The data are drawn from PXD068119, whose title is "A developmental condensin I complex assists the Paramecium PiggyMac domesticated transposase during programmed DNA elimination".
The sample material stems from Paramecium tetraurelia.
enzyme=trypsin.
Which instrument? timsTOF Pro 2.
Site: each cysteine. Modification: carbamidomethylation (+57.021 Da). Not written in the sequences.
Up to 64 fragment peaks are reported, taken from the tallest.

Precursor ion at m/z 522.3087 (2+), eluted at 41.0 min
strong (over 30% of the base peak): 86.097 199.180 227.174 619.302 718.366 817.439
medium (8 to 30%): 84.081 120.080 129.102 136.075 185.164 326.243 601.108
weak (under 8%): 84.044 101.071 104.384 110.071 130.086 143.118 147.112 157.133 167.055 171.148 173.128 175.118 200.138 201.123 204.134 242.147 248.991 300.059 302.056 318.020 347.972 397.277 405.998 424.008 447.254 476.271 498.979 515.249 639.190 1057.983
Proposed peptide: LLVVGDGSVGK
Probability: 99%
Runners-up: none in contention
Elemental formula: C46H82N12O15 | Precursor error: +0.6 ppm | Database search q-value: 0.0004 | Precursor neutral mass: 1042.603 Da | Stretches of unproven order: G5-D6, G7-V9
Matched peaks:
86.10: immonium L/I
227.17: b2
199.18: a2
817.44: y9
718.37: y8
619.30: y7
129.10: y1-H2O
326.24: b3
84.08: immonium K-NH3
447.25: y5
147.11: y1
204.13: y2
130.09: y1-NH3